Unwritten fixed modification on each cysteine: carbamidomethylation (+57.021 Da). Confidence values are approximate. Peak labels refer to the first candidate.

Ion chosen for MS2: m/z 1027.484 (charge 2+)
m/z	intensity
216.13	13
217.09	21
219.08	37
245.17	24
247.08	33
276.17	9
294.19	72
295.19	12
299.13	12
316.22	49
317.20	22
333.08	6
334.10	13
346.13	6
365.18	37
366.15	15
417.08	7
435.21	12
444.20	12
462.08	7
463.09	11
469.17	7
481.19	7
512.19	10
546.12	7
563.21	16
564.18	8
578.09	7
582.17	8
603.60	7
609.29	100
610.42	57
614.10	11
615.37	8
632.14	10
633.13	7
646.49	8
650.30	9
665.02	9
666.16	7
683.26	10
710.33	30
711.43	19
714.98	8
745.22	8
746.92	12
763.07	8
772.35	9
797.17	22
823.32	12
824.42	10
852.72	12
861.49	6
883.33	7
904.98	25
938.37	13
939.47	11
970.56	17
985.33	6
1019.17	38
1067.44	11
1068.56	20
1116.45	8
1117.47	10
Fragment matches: 294.19 y2 +FK, 365.18 y3 +A, 512.19 y4 +F, 609.29 y5 +P, 710.33 y6 +T, 823.32 y7 +I, 938.37 y8 +D, 1067.44 y9 +E, 646.49 y11^2 +SH, 797.17 y14^2 +TSL, 247.08 b2 +DM, 334.10 b3 +S, 462.08 b4 +Q, 563.21 b5 +T, 650.30 b6 +S, 1116.45 b10, 276.17 y2-H2O, 444.20 b4-H2O, 546.12 b5-NH3, 632.14 b6-H2O, 745.22 b7-H2O, 219.08 a2
Putative peptide: DMSQTSLSHEDITPFAFK (confidence 0.50) / DMSQTSISHEDITPFAFK (confidence 0.50)
Observed mass: 2052.953 Da

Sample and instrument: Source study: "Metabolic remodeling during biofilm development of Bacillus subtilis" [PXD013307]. Origin (species): Bacillus subtilis subsp. subtilis NCIB 3610 = ATCC 6051 = DSM 10. The sample: strain: NCIB 3610; material: pellicle biofilm cells; time: 28 h. The proteins were cleaved with trypsin. Fragmentation method: HCD. Fragment tolerance: 0.5 m/z.